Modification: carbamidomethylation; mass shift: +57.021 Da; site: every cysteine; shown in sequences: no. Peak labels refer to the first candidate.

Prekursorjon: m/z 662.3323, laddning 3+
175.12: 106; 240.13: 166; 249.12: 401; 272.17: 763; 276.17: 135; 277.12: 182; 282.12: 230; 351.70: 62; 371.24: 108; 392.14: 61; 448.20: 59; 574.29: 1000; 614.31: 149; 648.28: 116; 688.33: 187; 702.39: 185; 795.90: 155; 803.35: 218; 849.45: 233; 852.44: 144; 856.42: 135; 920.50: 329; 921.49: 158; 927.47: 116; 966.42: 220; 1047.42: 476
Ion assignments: 175.12: y(1) +R, 574.29: y(5), 702.39: y(6) +K, 351.70: y(6)^2, 849.45: y(7) +F, 920.50: y(8) +A, 795.90: y(15)^2, 852.44: y(16)^2 +L, 614.31: y(17)^3 +H, 282.12: b(3) +GSH, 448.20: b(9)^2, 966.42: b(10) +A, 276.17: FK internal
Suggested sequence: GSHLDQGEAAVAFKPTSNR
Estimated probability: 0.99
Modified residues: none
Share of listed intensity explained: 49%
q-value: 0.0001
Source protein: Epidermal growth factor receptor kinase substrate 8 (EPS8, Q12929)

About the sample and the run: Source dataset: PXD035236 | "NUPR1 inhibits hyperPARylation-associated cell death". Sample: Homo sapiens. Anti-Flag or GFP-Trap immunoprecipitation, Flag peptide elution, short SDS-PAGE stacking, in-gel trypsin digestion; nanoLC C18 50 cm, Q Exactive Plus, data-dependent acquisition, triplicate injections. Sample conditions: strain: MiaPaCa-2; material: cell lysate immunoprecipitate; genotype: Flag-NUPR1 overexpression; treatment: control (complete DMEM); time: 24 h; extract: anti-Flag immunoprecipitation. The protease here was trypsin. MS2 spectra: HCD, acquired on Q Exactive Plus.